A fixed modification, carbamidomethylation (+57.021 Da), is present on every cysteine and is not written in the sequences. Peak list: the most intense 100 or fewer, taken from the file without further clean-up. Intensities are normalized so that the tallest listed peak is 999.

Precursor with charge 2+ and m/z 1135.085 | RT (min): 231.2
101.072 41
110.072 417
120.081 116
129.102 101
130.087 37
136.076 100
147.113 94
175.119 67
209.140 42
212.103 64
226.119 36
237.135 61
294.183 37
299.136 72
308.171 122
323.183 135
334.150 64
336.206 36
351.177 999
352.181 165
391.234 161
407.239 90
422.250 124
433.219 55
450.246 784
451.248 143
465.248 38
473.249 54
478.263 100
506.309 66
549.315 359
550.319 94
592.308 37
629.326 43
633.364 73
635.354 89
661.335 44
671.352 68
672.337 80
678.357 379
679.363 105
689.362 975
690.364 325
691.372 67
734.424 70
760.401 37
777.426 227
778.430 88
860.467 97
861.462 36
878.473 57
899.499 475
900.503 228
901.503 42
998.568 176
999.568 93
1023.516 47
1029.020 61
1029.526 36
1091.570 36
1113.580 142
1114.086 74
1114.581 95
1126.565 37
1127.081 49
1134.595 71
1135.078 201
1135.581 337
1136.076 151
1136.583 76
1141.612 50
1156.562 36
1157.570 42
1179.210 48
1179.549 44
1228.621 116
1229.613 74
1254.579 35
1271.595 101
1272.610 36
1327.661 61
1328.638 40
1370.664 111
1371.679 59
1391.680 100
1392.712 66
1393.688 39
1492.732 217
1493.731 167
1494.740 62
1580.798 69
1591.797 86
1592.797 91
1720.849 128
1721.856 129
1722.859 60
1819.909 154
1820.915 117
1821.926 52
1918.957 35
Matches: {"[Carbamyl]-GLHVVEVTYDDVPIPNSPFK": 0.99}
Modified residues: carbamylation on the N-terminus
Source protein: Filamin-B (FLNB, O75369)
Organism: Homo sapiens
Measured neutral mass: 2268.155 Da
Annotation: y1 at 147.113, y2 at 294.183, y3 at 391.234, y4 at 478.263, y5 at 592.308, y6 at 689.362, y8 at 899.499, y9 at 998.568, y11 at 1228.621, y12 at 1391.680, y13 at 1492.732, y14 at 1591.797, y15 at 1720.849, y16 at 1819.909, b3 at 351.177, b4 at 450.246, b5 at 549.315, b6 at 678.357, b7 at 777.426, b8 at 878.473, b10 at 1156.562, b11 at 1271.595, b12 at 1370.664, b14 at 1580.798, y1-H2O at 129.102, y1-NH3 at 130.087, y6-H2O at 671.352, y6-NH3 at 672.337, b8-H2O at 860.467, b9-H2O at 1023.516, a3 at 323.183, a4 at 422.250, p-NH3^2+ at 1126.565, p^2+ at 1135.078, int(HV-CO) at 209.140, int(PN) at 212.103, int(HV) at 237.135, int(PNS) at 299.136, int(HVV) at 336.206, int(HVVE) at 465.248, imm(H) at 110.072, imm(F) at 120.081, imm(Y) at 136.076, b3 M+1 at 352.181, b4 M+1 at 451.248, b5 M+1 at 550.319, b6 M+1 at 679.363, y6 M+1 at 690.364, y6 M+2 at 691.372, b7 M+1 at 778.430, y8 M+1 at 900.503, y8 M+2 at 901.503, y9 M+1 at 999.568, p^2+ M+1 at 1135.581, p^2+ M+2 at 1136.076, p^2+ M+3 at 1136.583, b10 M+1 at 1157.570, b12 M+1 at 1371.679, y13 M+1 at 1493.731, y13 M+2 at 1494.740, y14 M+1 at 1592.797, y15 M+1 at 1721.856, y15 M+2 at 1722.859, y16 M+1 at 1820.915, y16 M+2 at 1821.926

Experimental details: Taxon: Homo sapiens. Recorded for this sample: material: cell line; strain: KURAMOCHI. Digestion: trypsin. Note that fragmentation was by HCD.